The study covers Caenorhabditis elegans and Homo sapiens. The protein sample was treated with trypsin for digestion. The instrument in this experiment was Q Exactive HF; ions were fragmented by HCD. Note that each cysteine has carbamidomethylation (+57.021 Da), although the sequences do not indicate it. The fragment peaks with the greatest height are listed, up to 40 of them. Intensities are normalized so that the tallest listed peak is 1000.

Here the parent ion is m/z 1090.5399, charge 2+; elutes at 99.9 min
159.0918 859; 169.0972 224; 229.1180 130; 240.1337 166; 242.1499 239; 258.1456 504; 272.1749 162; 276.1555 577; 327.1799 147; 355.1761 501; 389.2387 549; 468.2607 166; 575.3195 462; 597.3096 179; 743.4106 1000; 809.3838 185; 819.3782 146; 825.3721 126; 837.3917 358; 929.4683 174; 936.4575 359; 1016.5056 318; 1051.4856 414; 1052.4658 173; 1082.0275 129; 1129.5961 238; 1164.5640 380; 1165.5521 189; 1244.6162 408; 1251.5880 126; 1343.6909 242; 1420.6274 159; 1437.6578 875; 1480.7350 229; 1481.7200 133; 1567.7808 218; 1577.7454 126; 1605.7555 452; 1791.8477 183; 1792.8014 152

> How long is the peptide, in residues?
Its length is 21 residues.

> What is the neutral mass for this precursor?
2179.065 Da, i.e. (m/z − 1.00728) × 2.

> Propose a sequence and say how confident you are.
1. AAVENGASHVDISGEPAWIEK - 99%

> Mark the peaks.
y2 276.16, y3 389.24, y4 575.32, y6 743.41, y8 929.47, y9 1016.51, y10 1129.60, y11 1244.62, y12 1343.69, y13 1480.74, y14 1567.78, b3 242.15, b9 837.39, b10 936.46, b11 1051.49, b12 1164.56, b13 1251.59, b15 1437.66, b17 1605.76, b18 1791.85, y2-H2O 258.15, b9-H2O 819.38, b15-NH3 1420.63, precursor-NH3^2 1082.03, internal PA 169.10, internal VE 229.12, internal PAW 355.18, internal PAWI 468.26, W immonium 159.09

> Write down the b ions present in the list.
b3, b9, b10, b11, b12, b13, b15, b17 and b18.

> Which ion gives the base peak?
The signal at m/z 743.4106 corresponds to y6, namely the last 6 residues (PAWIEK), charge 1+.

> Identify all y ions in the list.
y2, y3, y4, y6, y8, y9, y10, y11, y12, y13 and y14.